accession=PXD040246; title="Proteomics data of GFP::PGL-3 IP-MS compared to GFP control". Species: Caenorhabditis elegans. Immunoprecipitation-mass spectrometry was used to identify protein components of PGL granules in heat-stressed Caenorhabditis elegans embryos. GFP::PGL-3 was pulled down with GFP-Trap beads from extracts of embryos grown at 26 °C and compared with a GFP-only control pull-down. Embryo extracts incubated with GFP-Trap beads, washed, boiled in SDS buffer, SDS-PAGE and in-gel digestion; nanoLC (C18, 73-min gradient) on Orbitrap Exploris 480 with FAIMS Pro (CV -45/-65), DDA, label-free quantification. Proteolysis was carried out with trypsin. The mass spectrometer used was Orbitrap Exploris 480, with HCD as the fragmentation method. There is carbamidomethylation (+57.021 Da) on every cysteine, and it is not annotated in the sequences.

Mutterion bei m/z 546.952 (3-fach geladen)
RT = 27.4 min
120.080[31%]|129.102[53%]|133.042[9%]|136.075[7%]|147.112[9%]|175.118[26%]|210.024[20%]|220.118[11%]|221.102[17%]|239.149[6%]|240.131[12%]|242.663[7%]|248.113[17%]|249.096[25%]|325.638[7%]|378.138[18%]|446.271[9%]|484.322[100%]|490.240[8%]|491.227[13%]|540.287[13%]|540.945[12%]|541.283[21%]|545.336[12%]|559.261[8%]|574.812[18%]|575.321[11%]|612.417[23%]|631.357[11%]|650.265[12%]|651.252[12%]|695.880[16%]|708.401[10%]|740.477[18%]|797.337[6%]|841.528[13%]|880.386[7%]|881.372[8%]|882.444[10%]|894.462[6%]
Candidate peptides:
1) (-17.03)-QHEICFTQKPVLR, very strong
Calculated mass: 1637.8348 Da
Matched intensity: 61%
Bond coverage: 9 of 12
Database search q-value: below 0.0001
Protein: Vitellogenin-6 (vit-6, P18948)
Taxon: Caenorhabditis elegans
Measured neutral mass: 1637.834 Da
Assigned peaks: imm. F = 120.080 | imm. C(cam) = 133.042 | y1 = 175.118 | a2 = 221.102 | y4²⁺ = 242.663 | b2 = 249.096 | b3 = 378.138 | y4 = 484.322 | b4 = 491.227 | p-H2O³⁺ = 540.945 | p-NH3³⁺ = 541.283 | y9²⁺ = 574.812 | y5 = 612.417 | y10²⁺ = 631.357 | b5 = 651.252 | y11²⁺ = 695.880 | y6 = 740.477 | y7 = 841.528 | b7-H2O = 881.372